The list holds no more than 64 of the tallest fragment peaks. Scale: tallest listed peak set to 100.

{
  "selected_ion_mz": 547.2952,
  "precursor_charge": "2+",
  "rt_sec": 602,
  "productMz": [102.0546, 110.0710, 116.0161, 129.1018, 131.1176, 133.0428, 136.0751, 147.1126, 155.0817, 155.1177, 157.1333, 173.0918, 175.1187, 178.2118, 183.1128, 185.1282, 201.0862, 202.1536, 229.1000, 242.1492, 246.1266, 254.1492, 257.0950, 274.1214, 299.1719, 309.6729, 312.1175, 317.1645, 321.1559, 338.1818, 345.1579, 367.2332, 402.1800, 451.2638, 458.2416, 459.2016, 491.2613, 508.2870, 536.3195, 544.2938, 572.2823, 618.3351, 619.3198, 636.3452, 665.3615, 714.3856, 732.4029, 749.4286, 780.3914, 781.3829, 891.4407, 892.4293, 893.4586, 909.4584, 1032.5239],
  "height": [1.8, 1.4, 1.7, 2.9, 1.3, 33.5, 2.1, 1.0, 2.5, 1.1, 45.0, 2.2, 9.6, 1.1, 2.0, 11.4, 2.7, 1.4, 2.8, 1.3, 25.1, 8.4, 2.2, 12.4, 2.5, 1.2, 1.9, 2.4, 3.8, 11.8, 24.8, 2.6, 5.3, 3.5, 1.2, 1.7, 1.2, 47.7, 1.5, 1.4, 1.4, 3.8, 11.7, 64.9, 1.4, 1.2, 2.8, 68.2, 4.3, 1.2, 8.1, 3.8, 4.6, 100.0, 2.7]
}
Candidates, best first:
- ALC(cam)LQGIYR	confident, 99%
Modified residues: carbamidomethylation on C3
Elemental formula: C48H80N14O13S
Mass error: +0.8 ppm
Share of listed intensity explained: 87%
Cleavages seen: 7 of 8
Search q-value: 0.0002
Neutral mass: 1092.576 Da
Order not fixed by the main ion series: A1-L2
Interpreted peaks: y1 175.1187; y2 338.1818; y3 451.2638; y4 508.2870; y5 636.3452; y6 749.4286; y7 909.4584; b2 185.1282; b3 345.1579; b4 458.2416; y2-NH3 321.1559; y4-NH3 491.2613; y5-NH3 619.3198; y6-NH3 732.4029; y7-NH3 892.4293; a2 157.1333; a3 317.1645; internal-LQ 242.1492; internal-LC(cam)-CO 246.1266; internal-LC(cam) 274.1214; internal-LQG 299.1719; internal-C(cam)LQ 402.1800; internal-C(cam)LQG 459.2016; Imm-C(cam) 133.0428; Imm-Y 136.0751

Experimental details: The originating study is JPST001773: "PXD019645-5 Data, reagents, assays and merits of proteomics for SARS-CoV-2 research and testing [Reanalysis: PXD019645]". Enzymatic digestion was performed using trypsin. The data come from Orbitrap Fusion Lumos.